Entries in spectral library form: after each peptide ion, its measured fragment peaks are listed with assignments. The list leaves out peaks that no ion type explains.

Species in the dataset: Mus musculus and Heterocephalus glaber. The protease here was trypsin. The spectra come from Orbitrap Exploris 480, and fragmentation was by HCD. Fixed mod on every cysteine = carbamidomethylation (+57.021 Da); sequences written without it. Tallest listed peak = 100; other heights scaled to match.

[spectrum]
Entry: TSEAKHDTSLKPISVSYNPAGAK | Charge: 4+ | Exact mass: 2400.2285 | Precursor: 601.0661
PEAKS
1203.640 | 19 "y12"
1198.611 | 7 "b11"
1106.595 | 6 "y11"
1070.501 | 14 "b10"
993.502 | 35 "y10"
906.479 | 15 "y9"
841.440 | 12 "b16^2"
832.441 | 15 "b16-H2O^2"
807.401 | 68 "y8"
797.933 | 13 "b15^2"
789.412 | 6 "b15-NH3^2"
769.357 | 10 "b7"
767.400 | 6 "y22^3"
748.395 | 13 "b14^2"
739.386 | 9 "b14-H2O^2"
738.397 | 8 "y21^3"
720.372 | 30 "y7"
636.311 | 10 "b6-H2O"
557.304 | 47 "y6"
540.283 | 10 "y6-NH3"
443.262 | 100 "y5"
389.169 | 6 "b4"
385.177 | 10 "b7^2"
365.150 | 6 "int SYN"
346.210 | 10 "y4"
300.119 | 8 "b3-H2O"
298.175 | 12 "int PIS"
297.156 | 9 "int PAGA"
278.113 | 9 "int YN"
275.172 | 21 "y3"
251.104 | 10 "int SY"
226.119 | 8 "int PAG"
223.108 | 13 "int SY-CO"
222.135 | 8 "y5^2"
218.150 | 6 "y2"
211.145 | 14 "int PI"
189.087 | 21 "b2"
183.149 | 31 "int PI-CO"
161.092 | 23 "a2"
147.113 | 6 "y1"
136.076 | 48 "Imm-Y"
129.102 | 45 "y1-H2O"
Confidence in the match: 0.99

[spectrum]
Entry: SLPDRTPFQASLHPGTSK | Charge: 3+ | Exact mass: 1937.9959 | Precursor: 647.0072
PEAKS
1113.571 | 12 "b10"
1025.534 | 4 "y10"
914.472 | 6 "b8"
897.478 | 14 "y9"
869.950 | 72 "y16^2"
861.438 | 12 "y16-NH3^2"
860.944 | 10 "y16-H2O^2"
826.440 | 10 "y8"
763.907 | 6 "y14^2"
739.404 | 5 "y7"
714.359 | 9 "int PDRTPF"
626.325 | 18 "y6"
608.313 | 4 "y6-H2O"
580.635 | 21 "y16^3 iso1"
580.303 | 18 "y16^3"
489.268 | 70 "y5"
471.257 | 12 "y5-H2O"
470.238 | 4 "int PDRT"
392.212 | 4 "y4"
343.163 | 4 "int PGTS"
313.666 | 4 "y6^2"
201.124 | 14 "b2"
173.129 | 100 "a2"
147.113 | 7 "y1"
130.087 | 4 "y1-NH3"
129.102 | 14 "y1-H2O"
110.071 | 15 "Imm-H"
Confidence in the match: 0.99

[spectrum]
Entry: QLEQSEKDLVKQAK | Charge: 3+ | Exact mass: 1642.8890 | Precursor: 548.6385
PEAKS
941.430 | 14 "b8-NH3"
801.486 | 22 "y7"
758.932 | 11 "y13^2 iso1"
758.427 | 9 "y13^2"
704.873 | 8 "b12-H2O^2"
701.873 | 23 "y12^2"
697.316 | 10 "b6-H2O"
692.877 | 18 "y12-H2O^2"
686.458 | 10 "y6"
637.364 | 6 "y11^2"
628.848 | 21 "y11-NH3^2"
628.355 | 7 "y11-H2O^2"
542.966 | 100 "p-NH3^3"
542.635 | 73 "p-H2O^3"
529.810 | 7 "y9^2"
474.304 | 24 "y4"
471.217 | 6 "b8-NH3^2"
470.721 | 8 "b8-H2O^2"
465.293 | 12 "y8^2"
456.293 | 6 "y8-H2O^2"
354.170 | 8 "b3-NH3"
353.185 | 9 "b3-H2O"
346.210 | 12 "y3"
343.732 | 8 "y6^2"
328.197 | 6 "y3-H2O"
225.124 | 8 "b2-NH3"
224.141 | 6 "b2-H2O"
218.151 | 11 "y2"
216.097 | 7 "int QS"
214.155 | 16 "a2"
201.123 | 10 "y2-NH3"
200.140 | 6 "y2-H2O"
147.113 | 14 "y1"
130.087 | 7 "y1-NH3"
129.102 | 73 "y1-H2O"
Confidence in the match: 0.99